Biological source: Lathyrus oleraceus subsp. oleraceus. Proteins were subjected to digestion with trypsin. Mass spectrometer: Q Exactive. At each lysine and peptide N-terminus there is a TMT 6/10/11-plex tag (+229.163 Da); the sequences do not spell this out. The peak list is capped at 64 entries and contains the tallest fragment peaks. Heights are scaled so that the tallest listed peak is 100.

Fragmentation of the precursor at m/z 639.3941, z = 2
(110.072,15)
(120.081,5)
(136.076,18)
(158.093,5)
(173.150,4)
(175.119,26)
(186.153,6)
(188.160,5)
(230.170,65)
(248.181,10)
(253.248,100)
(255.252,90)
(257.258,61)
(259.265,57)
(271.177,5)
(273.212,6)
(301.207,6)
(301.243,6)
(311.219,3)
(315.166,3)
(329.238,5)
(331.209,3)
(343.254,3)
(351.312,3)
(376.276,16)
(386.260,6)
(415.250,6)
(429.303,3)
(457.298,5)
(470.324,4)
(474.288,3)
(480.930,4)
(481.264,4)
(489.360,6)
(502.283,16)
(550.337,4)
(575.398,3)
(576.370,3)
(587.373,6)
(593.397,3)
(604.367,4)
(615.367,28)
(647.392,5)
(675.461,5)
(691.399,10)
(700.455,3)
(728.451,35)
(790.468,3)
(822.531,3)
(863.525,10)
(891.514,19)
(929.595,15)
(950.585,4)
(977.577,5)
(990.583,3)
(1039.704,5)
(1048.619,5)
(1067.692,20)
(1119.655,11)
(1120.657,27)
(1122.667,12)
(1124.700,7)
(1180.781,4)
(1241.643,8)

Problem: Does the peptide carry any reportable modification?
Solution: No modifications to list.

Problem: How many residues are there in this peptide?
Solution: 9 residues long.

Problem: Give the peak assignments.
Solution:
175.12	y_1 +R
550.34	y_4 +YVI
977.58	y_8
301.21	b_1 +A
415.25	b_2 +N
502.28	b_3 +S
615.37	b_4 +L
728.45	b_5 +L
891.51	b_6 +Y
990.58	b_7 +V
158.09	y_1-NH3
271.18	y_2-NH3
273.21	a_1
474.29	a_3
587.37	a_4
700.46	a_5
863.53	a_6
315.17	NSL internal
136.08	immonium Y
230.17	whole tag

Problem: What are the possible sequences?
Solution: ANSLLYVIR (99%)

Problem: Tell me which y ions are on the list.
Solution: y1, y4 and y8.

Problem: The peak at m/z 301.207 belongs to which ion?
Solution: At m/z 301.207 the ion is b_1, which denotes the first residue (A), charge 1+.

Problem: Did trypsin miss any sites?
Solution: No missed cleavages.